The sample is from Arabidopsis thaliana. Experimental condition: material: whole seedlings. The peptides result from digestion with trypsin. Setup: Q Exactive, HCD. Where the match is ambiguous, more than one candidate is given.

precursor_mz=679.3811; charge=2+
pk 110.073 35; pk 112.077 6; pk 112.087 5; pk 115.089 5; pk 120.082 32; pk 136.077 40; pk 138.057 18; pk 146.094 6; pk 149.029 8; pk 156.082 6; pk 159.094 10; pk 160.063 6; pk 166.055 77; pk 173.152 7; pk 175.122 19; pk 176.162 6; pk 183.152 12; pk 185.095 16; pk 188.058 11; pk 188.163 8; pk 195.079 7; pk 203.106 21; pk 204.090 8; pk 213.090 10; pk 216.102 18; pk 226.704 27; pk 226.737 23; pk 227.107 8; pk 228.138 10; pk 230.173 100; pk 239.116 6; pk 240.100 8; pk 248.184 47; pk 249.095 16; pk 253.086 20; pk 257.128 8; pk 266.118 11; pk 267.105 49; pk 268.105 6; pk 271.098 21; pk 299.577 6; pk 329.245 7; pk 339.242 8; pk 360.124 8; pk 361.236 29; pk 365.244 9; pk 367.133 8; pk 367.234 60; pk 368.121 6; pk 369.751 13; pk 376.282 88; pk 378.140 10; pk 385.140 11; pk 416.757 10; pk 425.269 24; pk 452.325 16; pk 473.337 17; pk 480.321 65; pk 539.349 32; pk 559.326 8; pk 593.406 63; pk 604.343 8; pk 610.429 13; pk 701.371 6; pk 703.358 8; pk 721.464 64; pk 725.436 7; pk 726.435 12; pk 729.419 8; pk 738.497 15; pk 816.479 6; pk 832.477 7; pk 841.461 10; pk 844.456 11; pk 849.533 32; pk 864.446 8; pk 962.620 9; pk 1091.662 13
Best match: (tmt)-HILQQLETM(ox)
Confidence in the match: 0.99
Close rivals: nothing close
PTMs: a TMT 6/10/11-plex tag on the N-terminus and oxidation on M9; Molecular formula: C56[13C]4H101N14[15N]O18S; Precursor mass error: +14.9 ppm; Explained intensity: 47%; Backbone bonds with an ion: 8 of 8; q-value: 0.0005; Measured neutral mass: 1356.748 Da; Peptide ends: one end was not made by the enzyme; Order not fixed by the main ion series: none
Labelled peaks: 110.07 is imm H; 166.06 is y1; 203.11 is y2-CH4SO; 230.17 is cleaved tag; 249.10 is y2-H2O; 267.11 is y2; 268.11 is y2 isotope; 339.24 is a1; 361.24 is b4 2+; 367.23 is b1; 378.14 is y3-H2O; 416.76 is b5-NH3 2+; 425.27 is b5 2+; 452.33 is a2; 480.32 is b2; 593.41 is b3; 721.46 is b4; 849.53 is b5; 962.62 is b6; 1091.66 is b7